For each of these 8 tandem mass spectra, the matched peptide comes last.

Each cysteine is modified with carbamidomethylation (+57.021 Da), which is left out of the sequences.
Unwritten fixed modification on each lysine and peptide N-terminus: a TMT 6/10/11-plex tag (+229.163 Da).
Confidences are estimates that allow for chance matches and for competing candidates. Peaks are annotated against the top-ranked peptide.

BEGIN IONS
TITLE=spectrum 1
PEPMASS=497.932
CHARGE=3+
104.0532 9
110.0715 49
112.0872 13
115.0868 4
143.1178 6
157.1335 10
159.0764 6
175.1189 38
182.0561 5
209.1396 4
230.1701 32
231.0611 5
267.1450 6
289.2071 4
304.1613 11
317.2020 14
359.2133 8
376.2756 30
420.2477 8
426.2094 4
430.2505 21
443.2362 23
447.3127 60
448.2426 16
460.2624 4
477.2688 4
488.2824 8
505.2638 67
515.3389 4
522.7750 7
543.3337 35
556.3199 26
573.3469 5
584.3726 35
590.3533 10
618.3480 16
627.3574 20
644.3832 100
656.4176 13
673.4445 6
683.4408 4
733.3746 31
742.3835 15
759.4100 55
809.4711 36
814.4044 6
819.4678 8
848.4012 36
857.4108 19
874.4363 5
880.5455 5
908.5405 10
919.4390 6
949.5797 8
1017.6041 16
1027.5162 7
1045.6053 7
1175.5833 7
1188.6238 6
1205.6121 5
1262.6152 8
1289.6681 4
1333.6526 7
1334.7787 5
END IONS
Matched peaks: 175.1189: y_1 +R | 304.1613: y_2 +E | 460.2624: y_3 +R | 573.3469: y_4 +L | 644.3832: y_5 +A | 759.4100: y_6 +D | 874.4363: y_7 +D | 522.7750: y_9^2+ +GI | 1175.5833: y_10 +M | 317.2020: b_1 +S | 448.2426: b_2 +M | 505.2638: b_3 +G | 618.3480: b_4 +I | 733.3746: b_5 +D | 848.4012: b_6 +D | 919.4390: b_7 +A | 1188.6238: b_9 +LR | 443.2362: y_3-NH3 | 556.3199: y_4-NH3 | 627.3574: y_5-NH3 | 742.3835: y_6-NH3 | 857.4108: y_7-NH3 | 1027.5162: y_9-NH3 | 289.2071: a_1 | 420.2477: a_2 | 477.2688: a_3 | 590.3533: a_4 | 231.0611: internal DD | 104.0532: immonium M | 112.0872: immonium R-NH3 | 230.1701: intact tag
Top hit: SMGIDDALRER, probability 0.99
Monoisotopic mass: 1490.7714 Da | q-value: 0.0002

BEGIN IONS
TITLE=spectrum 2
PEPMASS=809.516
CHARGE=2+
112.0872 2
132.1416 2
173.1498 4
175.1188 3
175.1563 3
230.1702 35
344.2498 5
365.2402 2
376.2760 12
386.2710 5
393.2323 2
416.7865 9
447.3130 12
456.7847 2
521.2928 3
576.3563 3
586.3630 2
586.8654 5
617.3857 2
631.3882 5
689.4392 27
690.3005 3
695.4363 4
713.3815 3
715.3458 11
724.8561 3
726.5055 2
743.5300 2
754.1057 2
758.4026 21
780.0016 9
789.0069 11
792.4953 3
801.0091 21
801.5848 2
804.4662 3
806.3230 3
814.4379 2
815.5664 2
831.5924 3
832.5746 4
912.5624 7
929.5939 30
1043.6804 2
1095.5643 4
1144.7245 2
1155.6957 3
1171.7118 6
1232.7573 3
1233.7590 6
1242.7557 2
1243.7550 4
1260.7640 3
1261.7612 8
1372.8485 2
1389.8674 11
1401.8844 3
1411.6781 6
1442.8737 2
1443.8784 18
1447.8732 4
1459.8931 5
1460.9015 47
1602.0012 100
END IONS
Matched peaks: 376.2760: y_1 +K | 447.3130: y_2 +A | 576.3563: y_3 +E | 689.4392: y_4 +I | 804.4662: y_5 +D | 1232.7573: y_7 +KA | 386.2710: b_1 +R | 743.5300: b_2 +K | 929.5939: b_4 +AD | 1171.7118: b_6 +IE | 586.3630: b_6^2+ | 1242.7557: b_7 +A | 726.5055: b_2-NH3 | 912.5624: b_4-NH3 | 456.7847: b_4-NH3^2+ | 801.0091: p-NH3^2+ | 112.0872: immonium R-NH3 | 230.1702: intact tag
Top hit: RKADIEAK, probability 0.99
Monoisotopic mass: 1617.0182 Da | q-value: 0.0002

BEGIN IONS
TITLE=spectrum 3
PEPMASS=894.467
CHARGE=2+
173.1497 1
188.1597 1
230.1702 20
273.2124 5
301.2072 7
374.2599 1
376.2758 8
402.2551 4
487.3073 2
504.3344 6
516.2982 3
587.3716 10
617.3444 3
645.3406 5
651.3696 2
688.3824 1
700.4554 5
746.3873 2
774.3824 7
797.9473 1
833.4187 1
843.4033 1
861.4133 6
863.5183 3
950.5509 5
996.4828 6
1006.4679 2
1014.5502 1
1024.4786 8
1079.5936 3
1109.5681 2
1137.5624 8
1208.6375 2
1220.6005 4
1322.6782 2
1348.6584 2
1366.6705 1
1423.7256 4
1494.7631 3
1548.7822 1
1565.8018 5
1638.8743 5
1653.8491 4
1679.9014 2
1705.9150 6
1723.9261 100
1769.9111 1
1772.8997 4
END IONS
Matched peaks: 376.2758: y_1 +K | 504.3344: y_2 +Q | 651.3696: y_3 +M(ox) | 1014.5502: y_6 +SYL | 301.2072: b_1 +A | 402.2551: b_2 +T | 516.2982: b_3 +N | 645.3406: b_4 +E | 774.3824: b_5 +E | 861.4133: b_6 +S | 1024.4786: b_7 +Y | 1137.5624: b_8 +L | 487.3073: y_2-NH3 | 587.3716: y_3-CH4SO | 700.4554: y_4-CH4SO | 863.5183: y_5-CH4SO | 950.5509: y_6-CH4SO | 1079.5936: y_7-CH4SO | 1208.6375: y_8-CH4SO | 1322.6782: y_9-CH4SO | 1423.7256: y_10-CH4SO | 843.4033: b_6-H2O | 1006.4679: b_7-H2O | 1220.6005: b_9-CH4SO | 1348.6584: b_10-CH4SO | 273.2124: a_1 | 374.2599: a_2 | 617.3444: a_4 | 746.3873: a_5 | 833.4187: a_6 | 996.4828: a_7 | 1109.5681: a_8 | 230.1702: intact tag
Top hit: ATNEESYLM(ox)QK, probability 0.99
Monoisotopic mass: 1786.9177 Da | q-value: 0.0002

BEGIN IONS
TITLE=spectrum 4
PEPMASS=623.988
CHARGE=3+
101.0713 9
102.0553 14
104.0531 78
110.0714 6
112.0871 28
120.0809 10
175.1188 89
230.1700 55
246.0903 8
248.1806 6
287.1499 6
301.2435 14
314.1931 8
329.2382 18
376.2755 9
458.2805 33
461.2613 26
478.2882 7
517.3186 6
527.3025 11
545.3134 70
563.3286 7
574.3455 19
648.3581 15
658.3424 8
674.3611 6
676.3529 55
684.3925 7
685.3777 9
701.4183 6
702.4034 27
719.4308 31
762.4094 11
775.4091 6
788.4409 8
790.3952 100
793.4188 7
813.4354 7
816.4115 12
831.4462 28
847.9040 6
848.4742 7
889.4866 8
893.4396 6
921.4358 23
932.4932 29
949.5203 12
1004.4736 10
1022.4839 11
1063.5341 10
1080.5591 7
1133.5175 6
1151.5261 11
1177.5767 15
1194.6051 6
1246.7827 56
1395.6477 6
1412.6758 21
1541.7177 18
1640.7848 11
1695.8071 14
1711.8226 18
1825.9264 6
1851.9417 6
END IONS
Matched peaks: 175.1188: y_1 +R | 563.3286: y_4 +QIF | 793.4188: y_6 +TE | 701.4183: b_4 | 674.3611: y_5-H2O | 775.4091: y_6-H2O | 1151.5261: y_9-H2O | 684.3925: b_4-NH3 | 101.0713: immonium Q | 102.0553: immonium E | 104.0531: immonium M | 112.0871: immonium R-NH3 | 120.0809: immonium F | 230.1700: intact tag
Top hit: RVESMNMTEQIFR, probability 0.90
Monoisotopic mass: 1868.9440 Da | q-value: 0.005

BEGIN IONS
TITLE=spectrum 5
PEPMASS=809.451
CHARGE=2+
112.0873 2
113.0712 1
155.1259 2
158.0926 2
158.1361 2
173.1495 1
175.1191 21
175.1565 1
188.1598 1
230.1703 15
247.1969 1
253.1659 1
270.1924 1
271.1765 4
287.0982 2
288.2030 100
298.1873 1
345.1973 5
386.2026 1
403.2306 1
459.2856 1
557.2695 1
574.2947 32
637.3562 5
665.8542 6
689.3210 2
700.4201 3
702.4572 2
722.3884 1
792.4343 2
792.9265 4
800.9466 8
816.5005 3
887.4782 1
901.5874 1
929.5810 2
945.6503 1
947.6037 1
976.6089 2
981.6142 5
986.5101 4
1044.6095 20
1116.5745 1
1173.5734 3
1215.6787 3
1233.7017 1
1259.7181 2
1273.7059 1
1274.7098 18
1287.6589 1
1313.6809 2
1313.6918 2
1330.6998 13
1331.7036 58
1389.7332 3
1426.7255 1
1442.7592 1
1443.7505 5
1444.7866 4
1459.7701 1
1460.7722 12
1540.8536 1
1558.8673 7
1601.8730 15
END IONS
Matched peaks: 175.1191: y_1 +R | 288.2030: y_2 +I | 403.2306: y_3 +D | 574.2947: y_5 +GN | 689.3210: y_6 +D | 1273.7059: y_9 +KNL | 637.3562: y_9^2+ | 345.1973: b_1 +D | 702.4572: b_2 +K | 816.5005: b_3 +N | 929.5810: b_4 +L | 1044.6095: b_5 +D | 1215.6787: b_7 +GN | 1330.6998: b_8 +D | 665.8542: b_8^2+ | 158.0926: y_1-NH3 | 270.1924: y_2-H2O | 271.1765: y_2-NH3 | 386.2026: y_3-NH3 | 557.2695: y_5-NH3 | 1313.6809: b_8-NH3 | 901.5874: a_4 | 800.9466: p-NH3^2+ | 287.0982: internal DGN | 700.4201: internal KNLD | 112.0873: immonium R-NH3 | 230.1703: intact tag
Top hit: DKNLDGNDIR, probability 0.99
Monoisotopic mass: 1616.8888 Da | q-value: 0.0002

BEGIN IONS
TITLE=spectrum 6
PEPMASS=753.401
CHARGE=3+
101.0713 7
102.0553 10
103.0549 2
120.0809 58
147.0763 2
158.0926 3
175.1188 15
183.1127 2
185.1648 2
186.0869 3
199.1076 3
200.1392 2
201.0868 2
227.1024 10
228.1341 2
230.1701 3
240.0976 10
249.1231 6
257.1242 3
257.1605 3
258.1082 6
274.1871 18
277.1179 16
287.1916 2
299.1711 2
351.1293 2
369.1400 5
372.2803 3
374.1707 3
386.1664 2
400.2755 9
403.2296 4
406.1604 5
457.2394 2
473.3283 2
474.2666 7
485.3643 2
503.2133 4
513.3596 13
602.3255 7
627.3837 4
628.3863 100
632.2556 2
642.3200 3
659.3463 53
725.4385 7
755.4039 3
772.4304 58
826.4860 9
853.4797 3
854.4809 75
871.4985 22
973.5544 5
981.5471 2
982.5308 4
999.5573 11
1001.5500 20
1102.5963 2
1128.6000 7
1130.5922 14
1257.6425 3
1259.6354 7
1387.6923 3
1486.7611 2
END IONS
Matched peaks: 175.1188: y_1 +R | 274.1871: y_2 +V | 403.2296: y_3 +E | 474.2666: y_4 +A | 602.3255: y_5 +Q | 659.3463: y_6 +G | 772.4304: y_7 +I | 871.4985: y_8 +V | 999.5573: y_9 +Q | 1128.6000: y_10 +E | 1257.6425: y_11 +E | 287.1916: b_1 +G | 400.2755: b_2 +L | 513.3596: b_3 +L | 628.3863: b_4 +D | 725.4385: b_5 +P | 854.4809: b_6 +E | 1001.5500: b_7 +F | 1130.5922: b_8 +E | 1259.6354: b_9 +E | 1387.6923: b_10 +Q | 1486.7611: b_11 +V | 158.0926: y_1-NH3 | 257.1605: y_2-NH3 | 457.2394: y_4-NH3 | 642.3200: y_6-NH3 | 755.4039: y_7-NH3 | 981.5471: y_9-H2O | 982.5308: y_9-NH3 | 372.2803: a_2 | 485.3643: a_3 | 826.4860: a_6 | 973.5544: a_7 | 1102.5963: a_8 | 186.0869: internal GQ | 199.1076: internal PE-CO | 200.1392: internal QV-CO | 201.0868: internal AE | 227.1024: internal PE | 228.1341: internal QV | 240.0976: internal EQ-H2O | 249.1231: internal EF-CO | 257.1242: internal GQA | 258.1082: internal EQ | 277.1179: internal EF | 299.1711: internal IGQ | 374.1707: internal PEF | 386.1664: internal GQAE | 406.1604: internal EFE | 503.2133: internal PEFE | 632.2556: internal PEFEE | 101.0713: immonium Q | 102.0553: immonium E | 120.0809: immonium F | 230.1701: intact tag
Top hit: GLLDPEFEEQVIGQAEVR, probability 0.99
Monoisotopic mass: 2257.1793 Da | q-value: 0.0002

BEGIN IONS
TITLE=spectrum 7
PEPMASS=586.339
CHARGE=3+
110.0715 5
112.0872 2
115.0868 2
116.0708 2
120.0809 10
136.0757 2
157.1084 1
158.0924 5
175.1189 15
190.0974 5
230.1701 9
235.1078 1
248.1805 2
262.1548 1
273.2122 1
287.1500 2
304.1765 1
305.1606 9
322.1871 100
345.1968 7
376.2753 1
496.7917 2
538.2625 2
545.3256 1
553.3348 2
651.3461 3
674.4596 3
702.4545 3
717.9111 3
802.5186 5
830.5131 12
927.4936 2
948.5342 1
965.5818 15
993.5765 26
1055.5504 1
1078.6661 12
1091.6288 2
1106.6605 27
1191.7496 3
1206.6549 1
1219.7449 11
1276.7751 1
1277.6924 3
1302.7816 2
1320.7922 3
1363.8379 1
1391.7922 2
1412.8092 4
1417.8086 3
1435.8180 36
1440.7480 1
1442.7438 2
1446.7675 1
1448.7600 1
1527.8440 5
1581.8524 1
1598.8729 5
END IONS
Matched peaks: 175.1189: y_1 +R | 322.1871: y_2 +F | 538.2625: y_4 +TD | 651.3461: y_5 +I | 927.4936: y_7 +YL | 1055.5504: y_8 +Q | 1412.8092: y_9 +K | 345.1968: b_1 +D | 702.4545: b_2 +K | 830.5131: b_3 +Q | 993.5765: b_4 +Y | 1106.6605: b_5 +L | 1219.7449: b_6 +I | 1320.7922: b_7 +T | 1435.8180: b_8 +D | 157.1084: y_1-H2O | 158.0924: y_1-NH3 | 304.1765: y_2-H2O | 305.1606: y_2-NH3 | 545.3256: b_5-NH3^2+ | 1302.7816: b_7-H2O | 1417.8086: b_8-H2O | 674.4596: a_2 | 802.5186: a_3 | 965.5818: a_4 | 1078.6661: a_5 | 1191.7496: a_6 | 112.0872: immonium R-NH3 | 120.0809: immonium F | 136.0757: immonium Y | 230.1701: intact tag
Top hit: DKQYLITDFR, probability 0.99
Monoisotopic mass: 1755.9925 Da | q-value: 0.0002

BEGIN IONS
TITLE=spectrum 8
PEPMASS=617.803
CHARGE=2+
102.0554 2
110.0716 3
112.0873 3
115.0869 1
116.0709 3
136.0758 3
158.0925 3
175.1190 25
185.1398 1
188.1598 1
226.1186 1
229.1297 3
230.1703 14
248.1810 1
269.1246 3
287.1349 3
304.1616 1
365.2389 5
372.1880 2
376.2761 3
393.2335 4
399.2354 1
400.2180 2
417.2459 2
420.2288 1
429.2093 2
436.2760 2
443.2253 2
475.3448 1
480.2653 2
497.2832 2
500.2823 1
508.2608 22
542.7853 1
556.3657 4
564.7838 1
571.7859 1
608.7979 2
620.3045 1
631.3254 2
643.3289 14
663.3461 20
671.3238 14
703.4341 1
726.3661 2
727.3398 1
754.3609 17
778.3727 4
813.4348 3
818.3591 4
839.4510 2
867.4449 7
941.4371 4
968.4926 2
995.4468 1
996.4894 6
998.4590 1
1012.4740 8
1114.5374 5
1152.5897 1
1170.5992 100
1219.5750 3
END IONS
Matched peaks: 175.1190: y_1 +R | 304.1616: y_2 +E | 417.2459: y_3 +I | 727.3398: y_5 +YM(ox) | 393.2335: b_1 +Y | 508.2608: b_2 +D | 671.3238: b_3 +Y | 818.3591: b_4 +M(ox) | 158.0925: y_1-NH3 | 287.1349: y_2-NH3 | 399.2354: y_3-H2O | 400.2180: y_3-NH3 | 500.2823: y_4-CH4SO | 663.3461: y_5-CH4SO | 778.3727: y_6-CH4SO | 754.3609: b_4-CH4SO | 867.4449: b_5-CH4SO | 996.4894: b_6-CH4SO | 365.2389: a_1 | 480.2653: a_2 | 643.3289: a_3 | 608.7979: p-H2O^2+ | 102.0554: immonium E | 112.0873: immonium R-NH3 | 136.0758: immonium Y | 230.1703: intact tag
Top hit: YDYM(ox)IER, probability 0.99
Monoisotopic mass: 1233.5903 Da | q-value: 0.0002

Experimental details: Material from Staphylococcus aureus was analysed. Enzyme: trypsin. Run on Q Exactive.